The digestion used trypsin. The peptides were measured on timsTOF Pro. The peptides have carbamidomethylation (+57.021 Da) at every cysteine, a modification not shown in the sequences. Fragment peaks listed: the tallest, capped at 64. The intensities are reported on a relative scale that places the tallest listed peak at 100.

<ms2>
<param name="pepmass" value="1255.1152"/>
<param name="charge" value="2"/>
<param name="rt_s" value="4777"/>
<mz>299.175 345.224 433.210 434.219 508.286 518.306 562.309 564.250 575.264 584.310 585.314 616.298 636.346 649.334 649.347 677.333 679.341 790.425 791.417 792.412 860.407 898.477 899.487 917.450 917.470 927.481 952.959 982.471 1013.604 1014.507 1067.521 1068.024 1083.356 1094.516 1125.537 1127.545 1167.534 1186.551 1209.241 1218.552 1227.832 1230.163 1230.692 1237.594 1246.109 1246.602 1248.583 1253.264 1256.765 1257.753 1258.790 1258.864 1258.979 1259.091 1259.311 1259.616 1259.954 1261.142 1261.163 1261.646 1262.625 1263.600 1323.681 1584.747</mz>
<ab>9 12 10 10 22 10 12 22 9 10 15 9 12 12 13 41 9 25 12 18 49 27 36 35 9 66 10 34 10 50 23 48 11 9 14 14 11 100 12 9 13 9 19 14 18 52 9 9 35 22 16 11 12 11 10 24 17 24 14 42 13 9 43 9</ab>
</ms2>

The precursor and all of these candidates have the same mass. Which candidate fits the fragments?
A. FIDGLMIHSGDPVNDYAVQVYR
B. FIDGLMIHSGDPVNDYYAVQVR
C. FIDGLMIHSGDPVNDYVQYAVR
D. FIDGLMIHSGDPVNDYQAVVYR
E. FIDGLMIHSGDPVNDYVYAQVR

C fits best.

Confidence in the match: secure, 99%
Labelled peaks:
- y3, 345.224
- y4, 508.286
- y5, 636.346
- y7, 898.477
- y9, 1127.545
- y11, 1323.681
- y15(2+), 860.407
- y17(2+), 982.471
- y19(2+), 1067.521
- b4, 433.210
- b6, 677.333
- b7, 790.425
- b8, 927.481
- b9, 1014.507
- b11, 1186.551
- a6, 649.334
- precursor-18(2+), 1246.109
- precursor-17(2+), 1246.602
- y19(2+) iso1, 1068.024